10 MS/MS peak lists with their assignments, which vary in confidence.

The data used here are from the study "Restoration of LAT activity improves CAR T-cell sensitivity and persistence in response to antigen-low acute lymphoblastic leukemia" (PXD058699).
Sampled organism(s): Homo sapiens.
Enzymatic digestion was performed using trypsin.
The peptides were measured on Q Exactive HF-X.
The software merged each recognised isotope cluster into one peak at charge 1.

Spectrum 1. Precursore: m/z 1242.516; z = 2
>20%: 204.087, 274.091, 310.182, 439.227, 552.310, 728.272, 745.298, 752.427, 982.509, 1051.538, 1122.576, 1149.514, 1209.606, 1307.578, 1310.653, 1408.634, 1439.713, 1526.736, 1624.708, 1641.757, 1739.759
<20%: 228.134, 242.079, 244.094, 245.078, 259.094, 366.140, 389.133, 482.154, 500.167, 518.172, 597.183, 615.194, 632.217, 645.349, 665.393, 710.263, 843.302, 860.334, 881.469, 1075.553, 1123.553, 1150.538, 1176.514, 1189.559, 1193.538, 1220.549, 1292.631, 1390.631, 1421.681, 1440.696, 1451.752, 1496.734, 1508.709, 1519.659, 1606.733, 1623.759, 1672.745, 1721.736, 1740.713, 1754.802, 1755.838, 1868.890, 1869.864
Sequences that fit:
  GSDEENLDSETSAS[Phospho]TESLLEER[Label:13C(6)]: good, 95%
Species: Homo sapiens
Assignments:
228.134 internal-NL
242.079 b(3)-H2O
244.094 internal-EN
245.078 internal-DE
259.094 internal-EE
310.182 y(2)
389.133 b(4)
439.227 y(3)
500.167 b(5)-H2O
518.172 b(5)
552.310 y(4)
615.194 b(6)-NH3
632.217 b(6)
665.393 y(5)
728.272 b(7)-NH3
745.298 b(7)
752.427 y(6)
843.302 b(8)-NH3
860.334 b(8)
881.469 y(7)
982.509 y(8)
1051.538 y(9)-H3PO4
1122.576 y(10)-H3PO4
1149.514 y(9)
1193.538 prec-H3PO4++
1209.606 y(11)-H3PO4
1220.549 y(10)
1307.578 y(11)
1310.653 y(12)-H3PO4
1390.631 y(12)-H2O
1408.634 y(12)
1439.713 y(13)-H3PO4
1519.659 y(13)-H2O
1526.736 y(14)-H3PO4
1624.708 y(14)
1641.757 y(15)-H3PO4
1721.736 y(15)-H2O
1739.759 y(15)
1868.890 y(17)-H3PO4

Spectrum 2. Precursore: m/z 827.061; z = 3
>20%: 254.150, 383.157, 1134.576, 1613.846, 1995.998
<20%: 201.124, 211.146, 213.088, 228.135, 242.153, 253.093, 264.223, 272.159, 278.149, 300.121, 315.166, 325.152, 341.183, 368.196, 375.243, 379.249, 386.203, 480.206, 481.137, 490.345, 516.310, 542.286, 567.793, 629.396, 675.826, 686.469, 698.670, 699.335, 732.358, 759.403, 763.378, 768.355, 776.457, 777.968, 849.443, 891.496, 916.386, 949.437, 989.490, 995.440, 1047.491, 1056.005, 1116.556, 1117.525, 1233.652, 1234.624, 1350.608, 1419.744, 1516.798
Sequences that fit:
  ASLNPS[Phospho]DTPPSVVNEDFLHDLK[Label:2H(4)]: fair, 75%
  ASLNPSDT[Phospho]PPSVVNEDFLHDLK[Label:2H(4)]: speculative, 20%
The fragments leave the site open.
Species: Homo sapiens
Assignments (top candidate):
201.124 internal-SL
228.135 internal-LN
253.093 internal-HD
254.150 b(3)-H2O
264.223 y(2)
272.159 b(3)
315.166 internal-SLN
368.196 b(4)-H2O
379.249 y(3)
386.203 b(4)
481.137 internal-PS[Phospho]DT
516.310 y(4)
567.793 y(9)++
629.396 y(5)
768.355 b(8)-H3PO4
776.457 y(6)
849.443 y(15)-NH3++
891.496 y(7)
1047.491 y(18)++
1116.556 y(9)-H2O
1134.576 y(9)
1233.652 y(10)
1419.744 y(12)
1516.798 y(13)
1613.846 y(14)
1995.998 y(18)-H3PO4

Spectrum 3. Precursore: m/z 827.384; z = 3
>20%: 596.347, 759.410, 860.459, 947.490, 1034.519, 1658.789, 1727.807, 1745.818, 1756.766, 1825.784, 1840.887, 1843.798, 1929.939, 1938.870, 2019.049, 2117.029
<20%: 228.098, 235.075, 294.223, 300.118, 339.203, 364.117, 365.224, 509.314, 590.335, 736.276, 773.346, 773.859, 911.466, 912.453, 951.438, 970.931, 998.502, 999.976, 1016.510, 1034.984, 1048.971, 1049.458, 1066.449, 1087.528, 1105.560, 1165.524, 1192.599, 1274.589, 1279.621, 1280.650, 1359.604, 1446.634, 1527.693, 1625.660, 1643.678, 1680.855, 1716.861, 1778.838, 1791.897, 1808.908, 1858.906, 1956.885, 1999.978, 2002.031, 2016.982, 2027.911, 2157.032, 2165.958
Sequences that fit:
  M[Oxidation]SEPLQSVVDHMATHLGVS[Phospho]PSR[Label:13C(6)]: speculative, 35%
  M[Oxidation]SEPLQSVVDHMAT[Phospho]HLGVSPSR[Label:13C(6)]: speculative, 10%
The fragments leave the site open.
Assignments (top candidate):
235.075 b(2)
300.118 b(3)-CH4SO
364.117 b(3)
365.224 y(3)
590.335 y(6)-H3PO4
1049.458 b(19)-H2O++
1680.855 y(16)-H3PO4
1778.838 y(16)
1808.908 y(17)-H3PO4
2019.049 y(19)-H3PO4
2117.029 y(19)

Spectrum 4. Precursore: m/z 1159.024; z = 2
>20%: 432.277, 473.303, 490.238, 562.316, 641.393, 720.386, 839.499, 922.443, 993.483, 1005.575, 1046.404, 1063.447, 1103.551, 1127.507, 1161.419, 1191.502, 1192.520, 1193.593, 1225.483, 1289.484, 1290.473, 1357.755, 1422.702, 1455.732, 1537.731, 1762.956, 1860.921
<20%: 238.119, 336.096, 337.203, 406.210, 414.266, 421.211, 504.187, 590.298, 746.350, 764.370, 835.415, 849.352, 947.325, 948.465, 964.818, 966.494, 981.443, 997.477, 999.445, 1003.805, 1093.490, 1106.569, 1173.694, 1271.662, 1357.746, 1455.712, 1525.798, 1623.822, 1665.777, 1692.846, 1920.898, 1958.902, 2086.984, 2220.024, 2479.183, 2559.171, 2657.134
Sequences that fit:
  ESAAPAS[Phospho]PAPSPAPS[Phospho]PTPAPPQK[Label:2H(4)]: good, 85%
Species: Homo sapiens
Assignments:
336.096 internal-PAS[Phospho]
473.303 y(4)
504.187 internal-PAS[Phospho]PA
641.393 y(6)
764.370 b(9)-H3PO4
839.499 y(8)
966.494 y(20)-H3PO4++
1005.575 y(10)-H3PO4
1046.404 b(11)
1103.551 y(10)
1357.746 y(14)-H3PO4
1455.712 y(14)
1623.822 y(16)
1692.846 y(17)-H3PO4
1860.921 y(19)-H3PO4
1958.902 y(19)

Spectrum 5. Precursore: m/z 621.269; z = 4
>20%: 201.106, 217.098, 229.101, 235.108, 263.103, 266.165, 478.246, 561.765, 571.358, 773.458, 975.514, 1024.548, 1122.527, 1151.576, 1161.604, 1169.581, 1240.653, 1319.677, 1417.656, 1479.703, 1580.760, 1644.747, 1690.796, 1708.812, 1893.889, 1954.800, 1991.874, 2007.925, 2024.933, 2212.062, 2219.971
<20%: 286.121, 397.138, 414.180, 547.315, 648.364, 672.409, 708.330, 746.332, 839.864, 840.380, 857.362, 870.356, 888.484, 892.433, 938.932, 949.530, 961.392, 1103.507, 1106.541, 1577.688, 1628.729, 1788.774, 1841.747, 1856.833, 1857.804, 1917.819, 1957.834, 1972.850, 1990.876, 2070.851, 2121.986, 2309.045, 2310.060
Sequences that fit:
  FDPMGQQTC[Carbamidomethyl]SAHPAR[Label:13C(6)]FS[Phospho]PDDK[Label:2H(4)]: firm, 99%
Species: Homo sapiens
Assignments:
201.106 internal-PM-CO
229.101 internal-PM
235.108 a(2)
263.103 b(2)
266.165 y(2)
286.121 internal-PMG
414.180 internal-PMGQ
478.246 y(4)
561.765 y(9)++
839.864 y(14)++
1024.548 y(9)-H3PO4
1122.527 y(9)
1161.604 y(10)-H3PO4
1319.677 y(12)-H3PO4
1417.656 y(12)
1479.703 y(13)-H3PO4
1577.688 y(13)
1580.760 y(14)-H3PO4
1708.812 y(15)-H3PO4
1788.774 y(15)-H2O
1893.889 y(17)-H3PO4
1917.819 y(16)-NH3
1991.874 y(17)
2024.933 y(18)-H3PO4
2121.986 y(19)-H3PO4
2219.971 y(19)

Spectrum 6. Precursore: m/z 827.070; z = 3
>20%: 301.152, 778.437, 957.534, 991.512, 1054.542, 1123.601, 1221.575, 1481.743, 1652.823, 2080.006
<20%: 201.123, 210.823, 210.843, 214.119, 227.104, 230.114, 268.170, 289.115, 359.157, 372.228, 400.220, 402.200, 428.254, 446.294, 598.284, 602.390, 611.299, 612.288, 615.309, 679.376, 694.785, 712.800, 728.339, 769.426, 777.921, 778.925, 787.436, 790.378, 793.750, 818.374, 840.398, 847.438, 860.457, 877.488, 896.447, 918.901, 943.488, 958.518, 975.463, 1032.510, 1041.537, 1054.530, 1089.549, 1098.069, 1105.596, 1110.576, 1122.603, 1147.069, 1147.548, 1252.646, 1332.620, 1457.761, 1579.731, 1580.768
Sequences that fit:
  SVNVSSNLVTQEPS[Phospho]PEETSTK[Label:2H(4)]R[Label:13C(6)]: good, 90%
Species: Homo sapiens
Assignments:
201.123 internal-VT
214.119 internal-VN
227.104 internal-EP
230.114 internal-TQ
289.115 internal-SSN
301.152 b(3)
359.157 internal-TQE
372.228 a(4)
400.220 b(4)
402.200 internal-SSNL
428.254 internal-NLVT
602.390 y(5)
611.299 y(10)++
790.378 y(13)++
847.438 y(15)-H3PO4++
860.457 y(7)
896.447 y(15)++
957.534 y(8)
991.512 y(18)-H3PO4++
1098.069 y(20)-H3PO4++
1123.601 y(10)-H3PO4
1147.069 y(20)++
1221.575 y(10)
1252.646 y(11)-H3PO4
1332.620 y(11)-H2O
1481.743 y(13)-H3PO4
1579.731 y(13)
2080.006 y(18)

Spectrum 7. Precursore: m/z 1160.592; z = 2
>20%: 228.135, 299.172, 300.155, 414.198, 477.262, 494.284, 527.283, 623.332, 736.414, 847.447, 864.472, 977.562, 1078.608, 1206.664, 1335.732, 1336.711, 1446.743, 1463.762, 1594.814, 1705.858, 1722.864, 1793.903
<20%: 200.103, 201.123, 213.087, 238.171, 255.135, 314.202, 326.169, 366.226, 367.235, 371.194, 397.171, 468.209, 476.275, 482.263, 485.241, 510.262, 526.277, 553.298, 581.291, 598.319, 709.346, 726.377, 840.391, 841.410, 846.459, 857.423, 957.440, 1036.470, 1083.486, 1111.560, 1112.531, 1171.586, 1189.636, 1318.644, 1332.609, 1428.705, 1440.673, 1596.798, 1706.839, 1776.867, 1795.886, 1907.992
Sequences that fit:
  DALNLAQMQEQTLQLEQQSK[Label:2H(4)]: firm, 99%
Assignments:
200.103 internal-AQ
228.135 internal-LN
238.171 y(2)
299.172 internal-ALN
300.155 b(3)
366.226 y(3)
371.194 internal-QLE
397.171 b(4)-NH3
414.198 b(4)
476.275 y(4)-H2O
477.262 y(4)-NH3
494.284 y(4)
510.262 b(5)-NH3
527.283 b(5)
581.291 b(6)-NH3
598.319 b(6)
623.332 y(5)
709.346 b(7)-NH3
726.377 b(7)
736.414 y(6)
840.391 b(8)-NH3
846.459 y(7)-H2O
847.447 y(7)-NH3
857.423 b(8)
864.472 y(7)
977.562 y(8)
1078.608 y(9)
1189.636 y(10)-NH3
1206.664 y(10)
1446.743 y(12)-NH3
1463.762 y(12)
1594.814 y(13)
1705.858 y(14)-NH3
1722.864 y(14)
1776.867 y(15)-NH3
1793.903 y(15)

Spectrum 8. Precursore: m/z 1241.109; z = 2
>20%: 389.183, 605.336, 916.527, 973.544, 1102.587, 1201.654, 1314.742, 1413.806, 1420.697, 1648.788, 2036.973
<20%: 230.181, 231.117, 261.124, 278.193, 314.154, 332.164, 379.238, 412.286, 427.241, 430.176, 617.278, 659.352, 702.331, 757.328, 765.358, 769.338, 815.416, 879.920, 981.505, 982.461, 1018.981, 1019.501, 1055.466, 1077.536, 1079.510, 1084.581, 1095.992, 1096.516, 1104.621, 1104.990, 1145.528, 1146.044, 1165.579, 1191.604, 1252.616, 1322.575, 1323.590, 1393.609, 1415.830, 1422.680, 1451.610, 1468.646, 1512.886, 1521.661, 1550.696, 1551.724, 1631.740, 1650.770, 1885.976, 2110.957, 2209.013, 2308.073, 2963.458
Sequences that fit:
  VMTIPYQPMPASSPVIC[Carbamidomethyl]AGGQDR[Label:13C(6)]: good, 90%
Species: Homo sapiens
Assignments:
231.117 b(2)
314.154 b(3)-H2O
332.164 b(3)
389.183 internal-PYQ
427.241 b(4)-H2O
617.278 internal-PYQPM
702.331 y(14)-NH3++
769.338 y(7)
815.416 b(7)-H2O
879.920 y(17)-H2O++
981.505 y(9)
1018.981 y(19)++
1165.579 y(11)
1252.616 y(12)
1420.697 y(14)
1551.724 y(15)
1631.740 y(16)-NH3
1648.788 y(16)
2036.973 y(19)

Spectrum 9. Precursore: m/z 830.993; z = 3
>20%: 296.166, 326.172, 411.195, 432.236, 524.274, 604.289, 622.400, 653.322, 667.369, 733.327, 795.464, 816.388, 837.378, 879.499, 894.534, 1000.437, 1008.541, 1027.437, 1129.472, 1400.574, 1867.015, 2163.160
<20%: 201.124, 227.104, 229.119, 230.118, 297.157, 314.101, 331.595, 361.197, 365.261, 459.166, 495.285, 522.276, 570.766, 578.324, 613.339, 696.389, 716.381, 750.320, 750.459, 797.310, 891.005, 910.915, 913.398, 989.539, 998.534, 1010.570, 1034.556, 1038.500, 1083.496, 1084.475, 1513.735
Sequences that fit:
  K[Label:2H(4)]NTFTAWS[Phospho]DEES[Phospho]DYEIDDR[Label:13C(6)]: firm, 98%
Species: Homo sapiens
Assignments:
296.166 y(2)
411.195 y(3)
495.285 b(4)
524.274 y(4)
578.324 b(5)-H2O
653.322 y(5)
667.369 b(6)
816.388 y(6)
913.398 y(7)-H2O
1000.437 y(8)-H3PO4
1129.472 y(9)-H3PO4

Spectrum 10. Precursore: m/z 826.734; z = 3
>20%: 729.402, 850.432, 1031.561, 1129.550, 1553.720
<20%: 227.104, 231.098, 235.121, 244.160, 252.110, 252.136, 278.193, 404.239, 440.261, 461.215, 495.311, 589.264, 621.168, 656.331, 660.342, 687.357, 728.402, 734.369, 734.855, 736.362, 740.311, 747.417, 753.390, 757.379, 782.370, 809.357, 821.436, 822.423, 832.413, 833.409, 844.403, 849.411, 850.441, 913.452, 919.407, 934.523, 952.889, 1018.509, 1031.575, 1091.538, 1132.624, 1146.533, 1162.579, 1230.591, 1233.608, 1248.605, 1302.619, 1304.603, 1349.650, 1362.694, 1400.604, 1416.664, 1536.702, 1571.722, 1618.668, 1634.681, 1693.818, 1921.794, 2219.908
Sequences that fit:
  K[Label:2H(4)]EPEFSQPATETPLS[Phospho]QESASVK[Label:2H(4)]: fair, 70%
  K[Label:2H(4)]EPEFSQPATETPLSQES[Phospho]ASVK[Label:2H(4)]: speculative, 10%
  K[Label:2H(4)]EPEFSQPATETPLSQESAS[Phospho]VK[Label:2H(4)]: speculative, 5%
The fragments leave the site open.
Species: Homo sapiens
Assignments (top candidate):
244.160 b(2)-H2O
495.311 y(5)
589.264 internal-PEFSQ
821.436 y(8)-H3PO4
832.413 b(7)-H2O
833.409 b(7)-NH3
850.432 b(7)
919.407 y(8)
934.523 y(9)-H3PO4
1018.509 b(9)
1031.561 y(10)-H3PO4
1129.550 y(10)
1132.624 y(11)-H3PO4
1230.591 y(11)
1248.605 b(11)
1349.650 b(12)
1362.694 y(13)-H3PO4